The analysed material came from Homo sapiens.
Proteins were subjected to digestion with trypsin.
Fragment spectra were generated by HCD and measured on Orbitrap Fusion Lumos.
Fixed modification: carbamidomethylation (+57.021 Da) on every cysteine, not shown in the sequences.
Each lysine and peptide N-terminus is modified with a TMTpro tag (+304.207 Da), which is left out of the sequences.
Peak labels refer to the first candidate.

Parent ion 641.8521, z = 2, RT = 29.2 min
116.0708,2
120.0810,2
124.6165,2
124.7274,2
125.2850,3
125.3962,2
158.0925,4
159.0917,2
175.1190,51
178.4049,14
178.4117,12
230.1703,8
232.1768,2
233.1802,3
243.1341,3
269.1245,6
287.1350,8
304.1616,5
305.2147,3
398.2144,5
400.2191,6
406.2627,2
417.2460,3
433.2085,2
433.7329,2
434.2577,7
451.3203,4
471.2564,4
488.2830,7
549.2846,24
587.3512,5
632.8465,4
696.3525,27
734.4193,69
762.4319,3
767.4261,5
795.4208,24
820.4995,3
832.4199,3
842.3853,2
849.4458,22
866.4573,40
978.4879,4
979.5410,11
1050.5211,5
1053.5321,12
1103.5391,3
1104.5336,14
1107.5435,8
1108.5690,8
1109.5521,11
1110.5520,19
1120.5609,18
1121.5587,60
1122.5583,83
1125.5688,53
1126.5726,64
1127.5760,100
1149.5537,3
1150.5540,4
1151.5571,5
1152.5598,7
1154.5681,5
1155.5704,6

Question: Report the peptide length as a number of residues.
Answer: Residues: 8.

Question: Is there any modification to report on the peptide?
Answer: Negative.

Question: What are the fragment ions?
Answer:
120.0810	immonium F
158.0925	y1-NH3
175.1190	y1
287.1350	y2-NH3
304.1616	y2
305.2147	whole tag
400.2191	y3-NH3
406.2627	a1
417.2460	y3
433.2085	int. DFVA
434.2577	b1
471.2564	y4-NH3
488.2830	y4
549.2846	b2
587.3512	y5
632.8465	prec-H2O²⁺
696.3525	b3
734.4193	y6
767.4261	a4
795.4208	b4
832.4199	y7-NH3
849.4458	y7
866.4573	b5
979.5410	b6

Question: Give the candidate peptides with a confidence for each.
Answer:
#1 EDFVALER (prob. 0.99)

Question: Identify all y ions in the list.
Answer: y1, y2, y3, y4, y5, y6 and y7.